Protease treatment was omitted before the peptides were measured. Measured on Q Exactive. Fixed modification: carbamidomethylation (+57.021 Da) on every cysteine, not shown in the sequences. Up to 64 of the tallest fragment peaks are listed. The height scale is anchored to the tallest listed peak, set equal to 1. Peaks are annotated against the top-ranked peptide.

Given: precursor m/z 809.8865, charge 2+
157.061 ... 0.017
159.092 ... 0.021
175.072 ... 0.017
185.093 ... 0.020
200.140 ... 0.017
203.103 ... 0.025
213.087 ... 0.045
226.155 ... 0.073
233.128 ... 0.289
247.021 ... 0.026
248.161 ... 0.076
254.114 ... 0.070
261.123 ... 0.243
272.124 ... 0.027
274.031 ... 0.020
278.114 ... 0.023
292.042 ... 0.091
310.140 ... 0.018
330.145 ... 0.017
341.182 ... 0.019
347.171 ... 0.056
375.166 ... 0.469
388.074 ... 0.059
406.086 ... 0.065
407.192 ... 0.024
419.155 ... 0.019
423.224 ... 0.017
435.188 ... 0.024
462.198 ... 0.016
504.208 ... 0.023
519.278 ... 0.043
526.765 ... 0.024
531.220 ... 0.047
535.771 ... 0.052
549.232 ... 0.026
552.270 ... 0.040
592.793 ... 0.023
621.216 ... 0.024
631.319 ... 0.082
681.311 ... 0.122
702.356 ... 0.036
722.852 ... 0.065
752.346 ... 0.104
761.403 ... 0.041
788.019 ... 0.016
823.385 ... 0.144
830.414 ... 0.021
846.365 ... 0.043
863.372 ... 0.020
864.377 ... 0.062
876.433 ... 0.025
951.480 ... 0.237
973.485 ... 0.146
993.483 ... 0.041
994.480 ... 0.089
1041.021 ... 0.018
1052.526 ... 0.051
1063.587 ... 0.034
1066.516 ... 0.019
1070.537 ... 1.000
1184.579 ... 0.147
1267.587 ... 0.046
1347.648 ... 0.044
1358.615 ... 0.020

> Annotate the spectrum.
* 248.161 = y2
* 519.278 = y5
* 761.403 = y7
* 876.433 = y8
* 973.485 = y9
* 1070.537 = y10
* 535.771 = y10++
* 1184.579 = y11
* 592.793 = y11++
* 1347.648 = y12
* 722.852 = y13++
* 175.072 = b2
* 272.124 = b3
* 435.188 = b4
* 549.232 = b5
* 1052.526 = y10-H2O
* 526.765 = y10-H2O++
* 157.061 = b2-H2O
* 254.114 = b3-H2O
* 531.220 = b5-H2O
* 407.192 = a4
* 185.093 = int. SP
* 200.140 = int. AK
* 213.087 = int. PD
* 233.128 = int. PY-CO
* 261.123 = int. PY
* 278.114 = int. YN
* 310.140 = int. PPD
* 375.166 = int. PYN
* 423.224 = int. PPDL
* 462.198 = int. SPYN
* 552.270 = int. PPDLE
* 681.311 = int. PPDLEE

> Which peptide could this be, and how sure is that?
SSPYNPPDLEEAAKT - 99%

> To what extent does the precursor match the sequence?
Calculated m/z 809.8834 implies an error of +3.8 ppm.

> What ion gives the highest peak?
m/z 1070.537 is identified as y10, representing the last 10 residues (PPDLEEAAKT), charge 1+.

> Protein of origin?
Low affinity immunoglobulin gamma Fc region receptor II (Fcgr2, P08101, Mus musculus), residues 287 to 301 (other genes whose proteins hold it: 1).

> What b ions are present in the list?
b2, b3, b4 and b5.